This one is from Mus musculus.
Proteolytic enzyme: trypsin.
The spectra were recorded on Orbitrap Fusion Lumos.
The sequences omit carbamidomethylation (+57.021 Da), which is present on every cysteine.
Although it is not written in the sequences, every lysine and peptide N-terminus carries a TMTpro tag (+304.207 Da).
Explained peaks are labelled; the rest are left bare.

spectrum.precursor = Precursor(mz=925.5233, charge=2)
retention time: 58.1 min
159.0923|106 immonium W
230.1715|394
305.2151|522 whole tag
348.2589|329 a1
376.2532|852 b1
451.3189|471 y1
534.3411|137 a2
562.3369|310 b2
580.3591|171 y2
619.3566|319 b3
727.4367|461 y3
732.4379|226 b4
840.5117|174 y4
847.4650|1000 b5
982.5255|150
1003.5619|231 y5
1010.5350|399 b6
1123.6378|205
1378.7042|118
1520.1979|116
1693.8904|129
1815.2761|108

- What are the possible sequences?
  #1 AWGLDYLFEK (0.99)

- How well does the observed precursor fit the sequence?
  The theoretical value, m/z 925.5208, yields a relative error of +2.7 ppm.

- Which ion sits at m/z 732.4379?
  Ion b4 is the peak at m/z 732.4379: the first 4 residues (AWGL), charge 1+.

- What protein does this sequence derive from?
  Thiopurine S-methyltransferase (Tpmt, O55060), residues 224 to 233.

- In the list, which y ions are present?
  y1, y2, y3, y4 and y5.